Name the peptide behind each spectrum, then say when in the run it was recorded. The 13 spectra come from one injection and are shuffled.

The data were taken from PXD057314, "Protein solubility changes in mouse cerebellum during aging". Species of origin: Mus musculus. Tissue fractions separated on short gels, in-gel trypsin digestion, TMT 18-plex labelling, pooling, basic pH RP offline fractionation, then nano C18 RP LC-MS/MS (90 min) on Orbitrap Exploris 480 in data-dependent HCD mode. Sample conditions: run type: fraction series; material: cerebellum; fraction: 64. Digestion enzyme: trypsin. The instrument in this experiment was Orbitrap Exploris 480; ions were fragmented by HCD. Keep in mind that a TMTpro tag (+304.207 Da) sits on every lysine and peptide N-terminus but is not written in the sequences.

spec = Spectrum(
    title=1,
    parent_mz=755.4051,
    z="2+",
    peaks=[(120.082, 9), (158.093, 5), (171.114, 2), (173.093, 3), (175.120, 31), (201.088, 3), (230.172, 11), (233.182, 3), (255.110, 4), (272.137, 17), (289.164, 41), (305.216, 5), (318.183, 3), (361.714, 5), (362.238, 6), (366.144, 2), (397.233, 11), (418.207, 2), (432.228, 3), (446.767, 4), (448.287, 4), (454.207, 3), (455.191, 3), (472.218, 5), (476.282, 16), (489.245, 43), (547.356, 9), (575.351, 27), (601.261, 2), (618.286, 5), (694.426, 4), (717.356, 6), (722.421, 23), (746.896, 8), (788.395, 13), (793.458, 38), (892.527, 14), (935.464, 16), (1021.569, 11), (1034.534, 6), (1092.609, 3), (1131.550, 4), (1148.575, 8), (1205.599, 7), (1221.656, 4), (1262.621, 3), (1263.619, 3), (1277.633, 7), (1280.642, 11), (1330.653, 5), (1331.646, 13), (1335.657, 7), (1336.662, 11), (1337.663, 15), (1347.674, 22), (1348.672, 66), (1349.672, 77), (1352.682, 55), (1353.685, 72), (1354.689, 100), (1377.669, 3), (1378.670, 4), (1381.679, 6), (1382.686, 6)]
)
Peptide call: GNVFAVEAENR
Match probability: 0.99
Fragment matches: y(1) (175.120), y(2) (289.164), y(3) (418.207), y(4) (489.245), y(5) (618.286), y(6) (717.356), y(7) (788.395), y(8) (935.464), y(9) (1034.534), y(10) (1148.575), b(1) (362.238), b(2) (476.282), b(3) (575.351), b(4) (722.421), b(5) (793.458), b(6) (892.527), b(7) (1021.569), b(8) (1092.609), b(9) (1221.656), y(1)-17 (158.093), y(2)-17 (272.137), y(4)-17 (472.218), y(5)-17 (601.261), y(10)-17 (1131.550), a(2) (448.287), a(3) (547.356), a(4) (694.426), prec-17(2+) (746.896), int(VFA) (318.183), int(NVFA) (432.228), Imm-F (120.082), cleaved tag (305.216)
RT (min): 68.2

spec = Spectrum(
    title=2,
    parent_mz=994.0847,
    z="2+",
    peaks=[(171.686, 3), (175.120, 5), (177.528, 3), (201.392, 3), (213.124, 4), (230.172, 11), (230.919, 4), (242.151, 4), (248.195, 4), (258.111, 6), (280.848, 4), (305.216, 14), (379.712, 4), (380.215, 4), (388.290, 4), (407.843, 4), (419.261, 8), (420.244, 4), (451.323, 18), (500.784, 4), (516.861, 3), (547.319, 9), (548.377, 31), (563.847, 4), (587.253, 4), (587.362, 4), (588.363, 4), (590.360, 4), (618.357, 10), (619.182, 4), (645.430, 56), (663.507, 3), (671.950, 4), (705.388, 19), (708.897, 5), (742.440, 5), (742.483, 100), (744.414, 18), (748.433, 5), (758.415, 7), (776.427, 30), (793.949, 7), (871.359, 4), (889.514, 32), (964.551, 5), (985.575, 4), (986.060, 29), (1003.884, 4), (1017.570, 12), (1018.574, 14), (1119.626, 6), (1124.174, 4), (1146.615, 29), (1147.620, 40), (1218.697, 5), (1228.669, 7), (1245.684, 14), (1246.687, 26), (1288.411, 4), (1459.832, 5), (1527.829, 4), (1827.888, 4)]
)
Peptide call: NQASAIQEVPPPK
Match probability: 0.99
Fragment matches: y(1) (451.323), y(2) (548.377), y(3) (645.430), y(4) (742.483), b(1) (419.261), b(2) (547.319), b(3) (618.357), b(4) (705.388), b(5) (776.427), b(6) (889.514), b(7) (1017.570), b(8) (1146.615), b(9) (1245.684), b(5)-18 (758.415), a(3) (590.360), a(5) (748.433), prec-17(2+) (985.575), int(IQ) (242.151), int(QE) (258.111), cleaved tag (305.216), b(7) 13C (1018.574), b(8) 13C (1147.620)
RT (min): 73.1

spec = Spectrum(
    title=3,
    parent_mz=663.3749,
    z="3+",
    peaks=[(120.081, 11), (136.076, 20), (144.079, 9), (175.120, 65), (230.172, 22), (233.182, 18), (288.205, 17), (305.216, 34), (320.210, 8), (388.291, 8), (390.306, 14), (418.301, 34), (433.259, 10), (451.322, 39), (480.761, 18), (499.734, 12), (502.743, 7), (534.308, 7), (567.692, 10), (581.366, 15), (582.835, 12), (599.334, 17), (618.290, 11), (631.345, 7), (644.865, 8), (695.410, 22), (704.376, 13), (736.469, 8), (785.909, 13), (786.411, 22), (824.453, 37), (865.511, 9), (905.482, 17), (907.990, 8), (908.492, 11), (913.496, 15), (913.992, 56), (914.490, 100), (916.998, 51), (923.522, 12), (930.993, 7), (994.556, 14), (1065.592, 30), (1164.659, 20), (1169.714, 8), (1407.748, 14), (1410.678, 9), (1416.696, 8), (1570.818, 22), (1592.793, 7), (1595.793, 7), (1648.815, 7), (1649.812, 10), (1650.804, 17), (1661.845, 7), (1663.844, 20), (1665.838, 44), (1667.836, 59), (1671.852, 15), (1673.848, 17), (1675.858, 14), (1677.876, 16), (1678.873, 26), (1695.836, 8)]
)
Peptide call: LYNEVAEEKER
Match probability: 0.99
Fragment matches: y(1) (175.120), y(3) (736.469), y(4) (865.511), y(4)(2+) (433.259), y(6) (1065.592), y(7) (1164.659), y(7)(2+) (582.835), y(9) (1407.748), y(9)(2+) (704.376), y(10) (1570.818), y(10)(2+) (785.909), b(1) (418.301), b(2) (581.366), b(3) (695.410), b(4) (824.453), b(5) (923.522), b(6) (994.556), a(1) (390.306), Imm-Y (136.076), cleaved tag (305.216), y(10)(2+) 13C (786.411)
RT (min): 75.3

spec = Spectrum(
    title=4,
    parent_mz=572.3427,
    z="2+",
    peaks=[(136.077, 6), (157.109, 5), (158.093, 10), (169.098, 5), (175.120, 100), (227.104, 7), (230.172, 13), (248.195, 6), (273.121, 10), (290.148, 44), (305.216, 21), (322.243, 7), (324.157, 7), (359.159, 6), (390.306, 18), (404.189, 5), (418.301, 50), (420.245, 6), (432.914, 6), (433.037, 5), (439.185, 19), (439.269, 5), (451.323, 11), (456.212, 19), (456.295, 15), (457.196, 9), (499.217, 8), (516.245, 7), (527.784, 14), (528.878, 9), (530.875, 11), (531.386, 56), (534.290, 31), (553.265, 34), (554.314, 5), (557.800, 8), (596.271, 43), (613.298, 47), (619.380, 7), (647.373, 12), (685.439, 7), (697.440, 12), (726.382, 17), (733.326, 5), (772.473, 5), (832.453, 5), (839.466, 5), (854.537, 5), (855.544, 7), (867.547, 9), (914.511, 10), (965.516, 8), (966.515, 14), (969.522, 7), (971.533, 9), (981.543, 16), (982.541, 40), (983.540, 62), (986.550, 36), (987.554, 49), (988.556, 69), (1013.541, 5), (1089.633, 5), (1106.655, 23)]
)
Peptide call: ILPPEDR
Match probability: 0.95
Fragment matches: y(1) (175.120), y(2) (290.148), y(4) (516.245), y(5) (613.298), y(6) (726.382), b(1) (418.301), b(2) (531.386), b(5) (854.537), y(1)-18 (157.109), y(1)-17 (158.093), y(2)-17 (273.121), y(4)-17 (499.217), y(5)-17 (596.271), a(1) (390.306), int(PPE) (324.157), int(PPED) (439.185), cleaved tag (305.216)
RT (min): 57.2

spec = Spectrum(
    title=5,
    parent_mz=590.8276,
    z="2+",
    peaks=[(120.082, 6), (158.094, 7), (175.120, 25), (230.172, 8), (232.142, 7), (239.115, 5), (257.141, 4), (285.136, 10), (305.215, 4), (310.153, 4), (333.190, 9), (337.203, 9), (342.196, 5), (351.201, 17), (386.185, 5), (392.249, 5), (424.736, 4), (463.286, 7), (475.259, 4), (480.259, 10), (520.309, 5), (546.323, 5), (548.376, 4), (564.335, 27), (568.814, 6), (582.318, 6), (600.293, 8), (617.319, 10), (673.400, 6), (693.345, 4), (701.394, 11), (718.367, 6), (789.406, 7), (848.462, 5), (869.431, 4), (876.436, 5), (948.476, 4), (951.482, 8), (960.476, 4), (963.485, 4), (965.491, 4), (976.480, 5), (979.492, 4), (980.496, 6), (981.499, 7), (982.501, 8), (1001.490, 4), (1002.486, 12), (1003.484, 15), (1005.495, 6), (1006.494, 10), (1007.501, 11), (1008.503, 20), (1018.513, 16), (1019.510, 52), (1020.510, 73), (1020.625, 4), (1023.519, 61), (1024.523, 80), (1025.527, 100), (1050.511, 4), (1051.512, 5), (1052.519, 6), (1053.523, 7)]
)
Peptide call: SATHFTGR
Match probability: 0.99
Fragment matches: y(1) (175.120), y(2) (232.142), y(3) (333.190), y(4) (480.259), y(5) (617.319), y(6) (718.367), y(7) (789.406), b(1) (392.249), b(2) (463.286), b(3) (564.335), b(4) (701.394), b(4)(2+) (351.201), b(5) (848.462), b(5)(2+) (424.736), b(6)(2+) (475.259), y(1)-17 (158.094), y(5)-17 (600.293), b(3)-18 (546.323), b(4)-18(2+) (342.196), a(4) (673.400), prec-17(2+) (582.318), int(ATH) (310.153), int(THF) (386.185), Imm-F (120.082), cleaved tag (305.215)
RT (min): 14.5

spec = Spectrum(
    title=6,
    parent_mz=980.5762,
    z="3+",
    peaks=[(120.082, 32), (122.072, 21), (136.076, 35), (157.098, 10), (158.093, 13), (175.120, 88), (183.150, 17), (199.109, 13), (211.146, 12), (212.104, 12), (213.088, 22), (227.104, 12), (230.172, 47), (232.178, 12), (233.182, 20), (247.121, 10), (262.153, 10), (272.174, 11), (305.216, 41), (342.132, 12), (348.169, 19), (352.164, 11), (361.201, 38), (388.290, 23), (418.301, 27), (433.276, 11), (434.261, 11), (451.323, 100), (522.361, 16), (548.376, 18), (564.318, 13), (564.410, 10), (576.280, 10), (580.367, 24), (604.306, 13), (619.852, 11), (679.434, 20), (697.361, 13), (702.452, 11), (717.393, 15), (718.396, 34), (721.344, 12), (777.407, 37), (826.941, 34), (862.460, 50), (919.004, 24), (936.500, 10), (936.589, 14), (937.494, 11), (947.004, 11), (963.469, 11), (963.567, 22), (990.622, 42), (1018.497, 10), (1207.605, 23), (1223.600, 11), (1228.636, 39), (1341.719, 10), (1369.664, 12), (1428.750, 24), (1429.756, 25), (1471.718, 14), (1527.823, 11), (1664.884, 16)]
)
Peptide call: EQEKDEADVALLPTIVEK
Match probability: 0.90
Fragment matches: y(1) (451.323), y(2) (580.367), y(3) (679.434), y(6) (990.622), b(1) (434.261), b(5)(2+) (619.852), b(8)(2+) (777.407), b(9)(2+) (826.941), b(10)(2+) (862.460), b(11)(2+) (919.004), cleaved tag (305.216)
RT (min): 91.2

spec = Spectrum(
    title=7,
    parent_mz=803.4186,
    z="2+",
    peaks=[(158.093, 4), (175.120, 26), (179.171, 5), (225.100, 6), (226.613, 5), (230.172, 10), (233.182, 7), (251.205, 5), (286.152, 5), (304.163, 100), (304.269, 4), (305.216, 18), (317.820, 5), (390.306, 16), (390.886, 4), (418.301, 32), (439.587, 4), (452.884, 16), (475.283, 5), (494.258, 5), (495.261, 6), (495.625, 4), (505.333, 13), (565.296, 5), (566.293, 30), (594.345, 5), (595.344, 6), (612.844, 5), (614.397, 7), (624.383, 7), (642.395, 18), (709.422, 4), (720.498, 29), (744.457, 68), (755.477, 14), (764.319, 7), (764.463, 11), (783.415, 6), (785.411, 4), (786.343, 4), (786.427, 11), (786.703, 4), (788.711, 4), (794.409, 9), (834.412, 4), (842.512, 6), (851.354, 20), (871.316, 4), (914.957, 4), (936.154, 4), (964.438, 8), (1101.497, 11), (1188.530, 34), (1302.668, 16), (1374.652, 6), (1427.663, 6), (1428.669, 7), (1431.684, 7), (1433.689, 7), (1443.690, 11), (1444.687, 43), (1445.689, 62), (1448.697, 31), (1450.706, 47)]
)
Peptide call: ISHLSGSGSGDER
Match probability: 0.99
Fragment matches: y(1) (175.120), y(2) (304.163), y(8) (764.319), y(9) (851.354), y(10) (964.438), y(11) (1101.497), y(12) (1188.530), b(1) (418.301), b(2) (505.333), b(3) (642.395), b(4) (755.477), b(5) (842.512), b(11) (1302.668), y(1)-17 (158.093), y(2)-18 (286.152), b(3)-18 (624.383), a(1) (390.306), a(3) (614.397), prec-18(2+) (794.409), int(SH) (225.100), cleaved tag (305.216)
RT (min): 23.6

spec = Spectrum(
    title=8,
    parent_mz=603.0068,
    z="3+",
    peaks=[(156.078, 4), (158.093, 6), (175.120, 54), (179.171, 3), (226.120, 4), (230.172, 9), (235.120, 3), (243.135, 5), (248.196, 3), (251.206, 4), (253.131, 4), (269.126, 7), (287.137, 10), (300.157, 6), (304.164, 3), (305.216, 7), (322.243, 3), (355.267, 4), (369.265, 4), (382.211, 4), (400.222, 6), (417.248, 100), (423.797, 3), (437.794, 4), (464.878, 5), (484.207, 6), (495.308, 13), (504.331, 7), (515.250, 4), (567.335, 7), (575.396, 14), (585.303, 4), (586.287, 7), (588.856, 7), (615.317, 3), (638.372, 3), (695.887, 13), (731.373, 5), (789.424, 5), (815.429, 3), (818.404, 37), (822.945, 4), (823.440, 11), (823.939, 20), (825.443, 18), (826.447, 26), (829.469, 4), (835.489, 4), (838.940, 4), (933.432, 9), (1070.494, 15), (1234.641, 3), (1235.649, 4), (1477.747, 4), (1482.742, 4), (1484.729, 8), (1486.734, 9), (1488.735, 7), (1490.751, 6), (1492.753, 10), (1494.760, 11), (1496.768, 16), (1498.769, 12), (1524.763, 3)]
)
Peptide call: KHDSGAADLER
Match probability: 0.99
Fragment matches: y(1) (175.120), y(2) (304.164), y(3) (417.248), y(7) (731.373), y(8) (818.404), y(9) (933.432), y(10) (1070.494), b(1)(2+) (369.265), b(2)(2+) (437.794), b(3)(2+) (495.308), b(5)(2+) (567.335), b(7)(2+) (638.372), b(8)(2+) (695.887), y(1)-17 (158.093), y(2)-17 (287.137), y(3)-17 (400.222), y(4)-17 (515.250), y(5)-18 (585.303), y(5)-17 (586.287), int(LE) (243.135), int(ADL) (300.157), cleaved tag (305.216)
RT (min): 20.5

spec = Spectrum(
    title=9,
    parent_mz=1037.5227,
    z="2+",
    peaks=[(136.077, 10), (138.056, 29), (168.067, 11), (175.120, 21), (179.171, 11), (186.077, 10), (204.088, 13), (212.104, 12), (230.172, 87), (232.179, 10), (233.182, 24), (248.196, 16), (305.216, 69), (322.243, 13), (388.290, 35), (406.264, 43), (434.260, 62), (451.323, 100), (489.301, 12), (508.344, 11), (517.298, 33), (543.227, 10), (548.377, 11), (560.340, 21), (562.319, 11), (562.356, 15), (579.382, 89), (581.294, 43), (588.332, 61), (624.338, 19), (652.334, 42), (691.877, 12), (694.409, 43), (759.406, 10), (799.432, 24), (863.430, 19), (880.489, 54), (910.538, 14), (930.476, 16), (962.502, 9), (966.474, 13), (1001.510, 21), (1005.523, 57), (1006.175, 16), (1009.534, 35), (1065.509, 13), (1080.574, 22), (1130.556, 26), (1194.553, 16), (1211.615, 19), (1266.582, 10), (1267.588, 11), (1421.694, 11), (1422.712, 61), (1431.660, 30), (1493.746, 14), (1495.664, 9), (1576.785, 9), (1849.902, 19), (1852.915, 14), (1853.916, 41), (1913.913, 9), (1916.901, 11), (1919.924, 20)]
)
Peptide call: EM[+15.9949]APNMAEWDQK
Match probability: 0.99
Fragment matches: y(1) (451.323), y(2) (579.382), y(3) (694.409), y(4) (880.489), y(5) (1009.534), y(6) (1080.574), y(7) (1211.615), y(9) (1422.712), y(10) (1493.746), b(1) (434.260), b(2) (581.294), b(3) (652.334), b(5) (863.430), b(7) (1065.509), b(8) (1194.553), b(10) (1495.664), y(2)-17 (562.356), y(11)-64 (1576.785), b(2)-64 (517.298), b(3)-64 (588.332), b(5)-64 (799.432), b(6)-64 (930.476), b(7)-64 (1001.510), b(8)-64 (1130.556), b(10)-64 (1431.660), a(1) (406.264), a(3) (624.338), prec-64(2+) (1005.523), int(PN) (212.104), int(PNMAE) (543.227), cleaved tag (305.216)
RT (min): 88.4

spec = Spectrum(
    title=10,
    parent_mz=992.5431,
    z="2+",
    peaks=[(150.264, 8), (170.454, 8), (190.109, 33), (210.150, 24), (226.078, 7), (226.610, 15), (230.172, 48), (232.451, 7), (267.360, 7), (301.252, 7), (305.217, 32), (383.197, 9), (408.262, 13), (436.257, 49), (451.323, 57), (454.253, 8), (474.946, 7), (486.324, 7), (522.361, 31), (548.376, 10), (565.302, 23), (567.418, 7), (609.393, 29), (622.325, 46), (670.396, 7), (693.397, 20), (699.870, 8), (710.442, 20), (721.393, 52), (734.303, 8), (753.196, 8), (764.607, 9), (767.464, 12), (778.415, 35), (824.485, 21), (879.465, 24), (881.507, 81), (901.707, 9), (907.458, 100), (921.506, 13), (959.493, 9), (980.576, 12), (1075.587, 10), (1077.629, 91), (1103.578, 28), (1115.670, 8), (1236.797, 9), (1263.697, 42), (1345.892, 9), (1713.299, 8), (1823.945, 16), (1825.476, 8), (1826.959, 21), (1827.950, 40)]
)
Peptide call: MEGVGEPVGGGTSAK
Match probability: 0.99
Fragment matches: y(1) (451.323), y(2) (522.361), y(3) (609.393), y(4) (710.442), y(5) (767.464), y(6) (824.485), y(7) (881.507), y(8) (980.576), y(9) (1077.629), y(11) (1263.697), b(1) (436.257), b(2) (565.302), b(3) (622.325), b(4) (721.393), b(5) (778.415), b(6) (907.458), b(8) (1103.578), a(1) (408.262), a(4) (693.397), a(6) (879.465), a(8) (1075.587), int(VGEP) (383.197), cleaved tag (305.217)
RT (min): 72.4

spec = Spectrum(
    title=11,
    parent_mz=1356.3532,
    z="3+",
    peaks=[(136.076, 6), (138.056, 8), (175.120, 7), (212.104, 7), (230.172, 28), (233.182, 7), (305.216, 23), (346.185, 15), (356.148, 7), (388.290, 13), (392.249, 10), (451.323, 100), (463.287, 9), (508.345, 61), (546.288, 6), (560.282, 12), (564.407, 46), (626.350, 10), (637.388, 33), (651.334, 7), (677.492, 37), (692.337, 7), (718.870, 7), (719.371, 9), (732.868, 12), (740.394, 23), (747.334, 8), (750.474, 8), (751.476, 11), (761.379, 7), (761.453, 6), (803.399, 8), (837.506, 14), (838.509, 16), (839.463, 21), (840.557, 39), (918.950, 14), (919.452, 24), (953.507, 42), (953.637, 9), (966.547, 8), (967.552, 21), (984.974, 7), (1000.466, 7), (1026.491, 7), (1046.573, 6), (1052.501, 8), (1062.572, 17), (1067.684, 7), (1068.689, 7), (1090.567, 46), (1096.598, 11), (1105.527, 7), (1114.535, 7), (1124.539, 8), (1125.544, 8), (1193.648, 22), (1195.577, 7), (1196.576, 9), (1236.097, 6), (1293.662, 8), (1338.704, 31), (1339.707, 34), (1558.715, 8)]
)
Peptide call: SAYNVNHPNYGTVDMTTGIEADESENIYLIK
Match probability: 0.99
Fragment matches: y(1) (451.323), y(2) (564.407), y(3) (677.492), y(4) (840.557), y(5) (953.637), y(6) (1067.684), b(1) (392.249), b(2) (463.287), b(3) (626.350), b(4) (740.394), b(5) (839.463), b(6) (953.507), b(7) (1090.567), b(9)(2+) (651.334), b(10)(2+) (732.868), b(11)(2+) (761.379), b(14)(2+) (918.950), y(21)-17(2+) (1293.662), b(16)-17(2+) (1026.491), b(18)-17(2+) (1105.527), a(7) (1062.572), int(PN) (212.104), Imm-Y (136.076), cleaved tag (305.216), b(14)(2+) 13C (919.452), y(6) 13C (1068.689)
RT (min): 91.2

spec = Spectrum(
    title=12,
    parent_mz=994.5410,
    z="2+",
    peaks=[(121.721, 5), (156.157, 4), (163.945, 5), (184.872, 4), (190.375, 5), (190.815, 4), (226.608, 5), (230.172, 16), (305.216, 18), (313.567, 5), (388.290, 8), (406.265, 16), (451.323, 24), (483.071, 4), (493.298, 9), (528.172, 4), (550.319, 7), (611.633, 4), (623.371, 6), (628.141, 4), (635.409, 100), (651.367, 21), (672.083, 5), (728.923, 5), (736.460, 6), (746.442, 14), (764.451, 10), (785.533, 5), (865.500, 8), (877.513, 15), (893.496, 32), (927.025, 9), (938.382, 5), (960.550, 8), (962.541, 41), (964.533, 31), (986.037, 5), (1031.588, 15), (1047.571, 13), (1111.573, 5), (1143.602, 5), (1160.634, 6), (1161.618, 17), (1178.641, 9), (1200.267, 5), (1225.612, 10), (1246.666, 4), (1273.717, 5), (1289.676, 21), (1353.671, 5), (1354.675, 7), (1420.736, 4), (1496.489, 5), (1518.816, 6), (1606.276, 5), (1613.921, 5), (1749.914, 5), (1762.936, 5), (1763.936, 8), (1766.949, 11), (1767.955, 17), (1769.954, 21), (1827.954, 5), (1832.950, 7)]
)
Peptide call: TSGTLEAM[+15.9949]NQPSK
Match probability: 0.99
Fragment matches: y(1) (451.323), y(3) (635.409), y(5) (877.513), b(1) (406.265), b(2) (493.298), b(3) (550.319), b(4) (651.367), b(5) (764.451), b(6) (893.496), b(7) (964.533), b(8) (1111.573), b(9) (1225.612), b(10) (1353.671), y(6)-64 (960.550), y(7)-64 (1031.588), y(8)-64 (1160.634), y(9)-64 (1273.717), y(12)-64 (1518.816), b(5)-18 (746.442), b(8)-64 (1047.571), b(9)-64 (1161.618), b(10)-64 (1289.676), a(4) (623.371), a(5) (736.460), a(6) (865.500), prec-64(2+) (962.541), cleaved tag (305.216), b(10) 13C (1354.675)
RT (min): 49.5

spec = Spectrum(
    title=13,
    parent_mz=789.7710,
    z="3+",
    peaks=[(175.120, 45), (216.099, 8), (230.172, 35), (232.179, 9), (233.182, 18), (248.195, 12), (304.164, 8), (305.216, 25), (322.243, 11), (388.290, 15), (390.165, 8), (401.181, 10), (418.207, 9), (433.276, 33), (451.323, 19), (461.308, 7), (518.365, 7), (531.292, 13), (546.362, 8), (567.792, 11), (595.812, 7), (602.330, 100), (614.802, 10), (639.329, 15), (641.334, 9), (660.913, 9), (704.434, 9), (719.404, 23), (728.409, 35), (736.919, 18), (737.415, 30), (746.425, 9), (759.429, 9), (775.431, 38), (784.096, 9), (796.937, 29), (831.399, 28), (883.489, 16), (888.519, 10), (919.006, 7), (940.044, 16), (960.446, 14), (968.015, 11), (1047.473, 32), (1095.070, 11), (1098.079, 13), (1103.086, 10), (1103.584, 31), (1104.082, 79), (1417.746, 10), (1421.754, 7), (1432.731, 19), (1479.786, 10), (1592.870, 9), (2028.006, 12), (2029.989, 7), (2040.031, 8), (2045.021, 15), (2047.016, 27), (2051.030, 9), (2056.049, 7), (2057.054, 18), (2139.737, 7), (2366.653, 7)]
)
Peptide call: QINDLKSENDALNER
Match probability: 0.99
Fragment matches: y(1) (175.120), y(2) (304.164), y(3) (418.207), y(4) (531.292), y(5) (602.330), y(7) (831.399), y(8) (960.446), y(9) (1047.473), y(10) (1479.786), y(11) (1592.870), y(11)(2+) (796.937), y(14)(2+) (968.015), b(1) (433.276), b(2) (546.362), b(4) (775.431), b(5) (888.519), b(6)(2+) (660.913), b(7)(2+) (704.434), b(10)(2+) (883.489), b(11)(2+) (919.006), y(3)-17 (401.181), a(2) (518.365), prec-17(3+) (784.096), cleaved tag (305.216)
RT (min): 74.3